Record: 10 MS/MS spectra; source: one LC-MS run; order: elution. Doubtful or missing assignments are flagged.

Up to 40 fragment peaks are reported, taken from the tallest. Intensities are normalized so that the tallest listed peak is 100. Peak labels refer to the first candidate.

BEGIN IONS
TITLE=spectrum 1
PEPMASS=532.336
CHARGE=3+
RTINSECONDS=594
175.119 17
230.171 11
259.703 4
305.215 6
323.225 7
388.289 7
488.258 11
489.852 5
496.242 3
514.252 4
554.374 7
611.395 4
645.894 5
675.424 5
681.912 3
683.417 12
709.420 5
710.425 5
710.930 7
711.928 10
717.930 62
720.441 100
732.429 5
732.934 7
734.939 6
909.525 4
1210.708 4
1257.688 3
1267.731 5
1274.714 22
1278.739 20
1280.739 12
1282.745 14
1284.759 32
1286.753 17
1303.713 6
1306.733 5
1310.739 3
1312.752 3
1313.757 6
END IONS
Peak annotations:
175.119 y(1)
305.215 intact tag
488.258 y(4)
489.852 b(3)^2+
554.374 b(4)^2+
611.395 b(5)^2+
675.424 b(6)^2+
Best match: K[TMTpro]LK[TMTpro]ENQAR (55%); [TMTpro]-KLK[TMTpro]ENQAR (30%); other (15%)
Same sequence; the site is what is uncertain.

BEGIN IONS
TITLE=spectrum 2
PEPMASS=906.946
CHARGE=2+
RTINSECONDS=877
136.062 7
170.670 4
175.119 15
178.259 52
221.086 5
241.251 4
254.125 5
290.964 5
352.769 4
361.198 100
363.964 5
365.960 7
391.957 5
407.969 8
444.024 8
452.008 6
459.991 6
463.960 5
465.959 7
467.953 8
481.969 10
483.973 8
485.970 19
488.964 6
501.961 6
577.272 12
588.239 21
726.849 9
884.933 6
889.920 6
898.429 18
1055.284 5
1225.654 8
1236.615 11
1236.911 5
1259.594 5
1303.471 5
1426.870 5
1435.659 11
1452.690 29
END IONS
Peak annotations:
175.119 y(1)
254.125 b(2)-NH3
361.198 y(2)
577.272 y(4)
588.239 b(5)
726.849 b(10)^2+
898.429 prec-NH3^2+
1225.654 y(7)
1236.615 b(8)
1435.659 b(10)-NH3
1452.690 b(10)
Best match: NRDSDK[TMTpro]TDTDWR (70%); other (30%)

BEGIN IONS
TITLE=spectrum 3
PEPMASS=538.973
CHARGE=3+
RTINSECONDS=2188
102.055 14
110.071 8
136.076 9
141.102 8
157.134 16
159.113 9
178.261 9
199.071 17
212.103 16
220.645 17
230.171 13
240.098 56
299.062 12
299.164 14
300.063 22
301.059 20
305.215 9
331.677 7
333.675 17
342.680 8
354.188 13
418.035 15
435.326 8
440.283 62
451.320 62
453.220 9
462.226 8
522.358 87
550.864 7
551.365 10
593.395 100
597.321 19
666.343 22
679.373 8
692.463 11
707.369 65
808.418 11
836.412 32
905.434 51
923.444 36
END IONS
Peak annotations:
102.055 Imm-E
136.076 Imm-Y
305.215 intact tag
451.320 y(1)
522.358 y(2)
593.395 y(3)
679.373 a(3)
692.463 y(4)
707.369 b(3)
808.418 a(4)
836.412 b(4)
905.434 b(5)-H2O
923.444 b(5)
Best match: [TMTpro]-Q[Ammonia-loss]QYESVAAK[TMTpro] (35%); [TMTpro]-QQ[Ammonia-loss]YESVAAK[TMTpro] (35%); other (30%)
Same sequence; the site is what is uncertain.

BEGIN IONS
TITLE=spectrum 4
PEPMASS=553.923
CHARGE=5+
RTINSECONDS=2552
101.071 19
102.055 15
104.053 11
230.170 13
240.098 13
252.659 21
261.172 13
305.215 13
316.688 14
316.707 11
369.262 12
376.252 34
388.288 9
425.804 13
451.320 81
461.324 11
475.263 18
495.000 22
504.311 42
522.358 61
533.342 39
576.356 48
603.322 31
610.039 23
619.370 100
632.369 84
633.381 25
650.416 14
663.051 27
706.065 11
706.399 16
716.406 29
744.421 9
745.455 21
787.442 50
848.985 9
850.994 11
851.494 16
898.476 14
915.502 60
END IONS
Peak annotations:
101.071 Imm-Q
102.055 Imm-E
104.053 Imm-M
305.215 intact tag
369.262 b(1)^2+
425.804 b(2)^2+
451.320 y(1)
461.324 b(3)^2+
495.000 b(5)^3+
522.358 y(2)
533.342 b(6)^3+
576.356 b(7)^3+
619.370 b(8)^3+
650.416 y(3)
663.051 b(9)^3+
706.065 b(10)^3+
706.399 b(10)^3+ 13C
Best match: [TMTpro]-K[TMTpro]LAEK[TMTpro]DEEMEQAK[TMTpro] (90%)

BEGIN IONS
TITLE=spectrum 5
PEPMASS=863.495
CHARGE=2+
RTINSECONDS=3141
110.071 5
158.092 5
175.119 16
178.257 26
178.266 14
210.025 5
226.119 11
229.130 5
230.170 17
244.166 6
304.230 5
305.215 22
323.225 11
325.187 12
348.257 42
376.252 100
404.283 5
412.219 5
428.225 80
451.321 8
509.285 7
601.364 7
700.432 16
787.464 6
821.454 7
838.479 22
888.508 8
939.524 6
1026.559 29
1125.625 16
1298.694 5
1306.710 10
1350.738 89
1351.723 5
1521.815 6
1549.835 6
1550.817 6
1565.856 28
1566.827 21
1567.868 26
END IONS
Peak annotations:
158.092 y(1)-NH3
175.119 y(1)
226.119 internal PQ
229.130 y(2)-NH3
305.215 intact tag
325.187 internal PQV
348.257 a(1)
376.252 b(1)
412.219 internal PQVS
428.225 y(4)
509.285 y(5)-H2O
601.364 b(3)
700.432 b(4)
787.464 b(5)
821.454 y(8)-NH3
838.479 y(8)
888.508 b(6)
939.524 y(9)
1026.559 y(10)
1125.625 y(11)
1350.738 y(13)
Best match: [TMTpro]-APQVSTPTLVE[Dehydrated]AAR (70%); [TMTpro]-APQVSTPT[Dehydrated]LVEAAR (20%); other (10%)
Same sequence; the site is what is uncertain.

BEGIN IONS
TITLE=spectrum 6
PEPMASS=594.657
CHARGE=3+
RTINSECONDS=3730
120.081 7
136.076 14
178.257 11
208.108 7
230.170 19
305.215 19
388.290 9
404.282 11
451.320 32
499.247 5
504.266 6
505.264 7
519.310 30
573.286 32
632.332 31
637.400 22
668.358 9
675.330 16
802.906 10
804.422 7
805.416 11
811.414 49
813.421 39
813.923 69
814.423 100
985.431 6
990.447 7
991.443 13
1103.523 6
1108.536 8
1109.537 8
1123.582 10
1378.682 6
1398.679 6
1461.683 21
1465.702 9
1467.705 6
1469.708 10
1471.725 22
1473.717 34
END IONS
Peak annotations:
305.215 intact tag
404.282 b(1)
451.320 y(1)
519.310 b(2)
632.332 y(8)^2+
637.400 y(2)
1378.682 y(9)
Best match: [TMTpro]-VDLSTSTDWK[TMTpro] with a sodium ion in place of a proton (+21.982 Da) (unlocalised) (40%); other (60%)

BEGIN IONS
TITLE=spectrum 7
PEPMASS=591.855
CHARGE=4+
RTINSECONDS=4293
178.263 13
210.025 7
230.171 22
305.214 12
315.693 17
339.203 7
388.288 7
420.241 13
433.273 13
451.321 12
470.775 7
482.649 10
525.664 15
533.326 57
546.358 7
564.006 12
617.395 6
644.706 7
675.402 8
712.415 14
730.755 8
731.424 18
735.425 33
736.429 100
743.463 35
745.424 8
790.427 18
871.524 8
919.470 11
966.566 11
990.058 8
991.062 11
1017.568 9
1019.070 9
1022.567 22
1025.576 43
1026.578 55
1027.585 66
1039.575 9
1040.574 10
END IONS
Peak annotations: no assignments
Best match: no reliable match

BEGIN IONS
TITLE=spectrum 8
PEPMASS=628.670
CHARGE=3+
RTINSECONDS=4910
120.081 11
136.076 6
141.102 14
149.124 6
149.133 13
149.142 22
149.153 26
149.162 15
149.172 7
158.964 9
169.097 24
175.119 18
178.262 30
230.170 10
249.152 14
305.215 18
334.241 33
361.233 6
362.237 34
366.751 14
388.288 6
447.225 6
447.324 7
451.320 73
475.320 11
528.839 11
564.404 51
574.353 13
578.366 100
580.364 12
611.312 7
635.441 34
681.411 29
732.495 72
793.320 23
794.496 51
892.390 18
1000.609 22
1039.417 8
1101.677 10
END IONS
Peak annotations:
120.081 Imm-F
305.215 intact tag
366.751 y(4)^2+
447.225 b(4)
451.320 y(1)
564.404 y(2)
635.441 y(3)
732.495 y(4)
793.320 b(7)
892.390 b(8)
1039.417 b(9)
Best match: FGLEGC[Carbamidomethyl]EVM[Oxidation]IPALK[TMTpro] (99%)

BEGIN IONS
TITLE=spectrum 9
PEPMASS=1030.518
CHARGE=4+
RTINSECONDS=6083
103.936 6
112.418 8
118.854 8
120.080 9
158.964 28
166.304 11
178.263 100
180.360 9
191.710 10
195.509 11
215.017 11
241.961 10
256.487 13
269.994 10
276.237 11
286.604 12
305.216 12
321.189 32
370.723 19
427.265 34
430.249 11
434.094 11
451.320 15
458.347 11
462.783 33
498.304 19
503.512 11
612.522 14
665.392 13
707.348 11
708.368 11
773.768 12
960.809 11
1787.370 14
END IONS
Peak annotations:
120.080 Imm-F
305.216 intact tag
321.189 b(3)^2+
370.723 b(4)^2+
427.265 b(5)^2+
462.783 b(6)^2+
498.304 b(7)^2+
708.368 y(5)
1787.370 b(29)^2+
Best match: [TMTpro]-HQAVLAALFGEEM[Oxidation]IDEMSEEAPRPLPLDYEQIR picked at isotope +1 (25%); [TMTpro]-HQAVLAALFGEEMIDEM[Oxidation]SEEAPRPLPLDYEQIR picked at isotope +1 (25%); other (50%)
Same sequence; the site is what is uncertain.

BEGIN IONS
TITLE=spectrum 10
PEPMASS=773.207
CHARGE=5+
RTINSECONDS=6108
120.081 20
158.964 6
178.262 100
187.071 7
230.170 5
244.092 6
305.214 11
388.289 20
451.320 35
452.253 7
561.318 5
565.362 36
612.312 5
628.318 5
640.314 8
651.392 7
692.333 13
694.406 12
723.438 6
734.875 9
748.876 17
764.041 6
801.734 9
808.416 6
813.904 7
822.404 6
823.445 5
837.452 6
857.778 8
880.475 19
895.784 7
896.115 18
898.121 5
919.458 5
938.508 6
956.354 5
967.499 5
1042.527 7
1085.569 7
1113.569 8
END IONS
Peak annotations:
120.081 Imm-F
187.071 internal GE
244.092 internal QD
305.214 intact tag
451.320 y(1)
565.362 y(2)
692.333 b(10)^2+
694.406 y(3)
748.876 b(11)^2+
764.041 b(17)^3+
801.734 b(18)^3+
813.904 b(12)-NH3^2+
822.404 b(12)^2+
823.445 y(4)
857.778 b(20)^3+
880.475 y(5)
895.784 b(21)^3+
896.115 b(21)^3+ 13C
919.458 b(22)^3+
967.499 b(6)
Best match: M[Oxidation]GMK[TMTpro]AQDTAELFFEDVRLPANALLGEENK[TMTpro] (70%); MGM[Oxidation]K[TMTpro]AQDTAELFFEDVRLPANALLGEENK[TMTpro] (25%)
Same sequence; the site is what is uncertain.

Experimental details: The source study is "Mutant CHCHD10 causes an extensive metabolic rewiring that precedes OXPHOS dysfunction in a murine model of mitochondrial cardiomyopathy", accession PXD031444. The biological source of the sample is Mus musculus. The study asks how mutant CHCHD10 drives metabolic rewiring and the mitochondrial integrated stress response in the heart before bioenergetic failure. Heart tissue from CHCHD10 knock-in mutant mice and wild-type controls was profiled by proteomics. Recorded for this sample: material: heart. The protease used was trypsin. Instrument used: Orbitrap Fusion Lumos. Fragmentation used: HCD.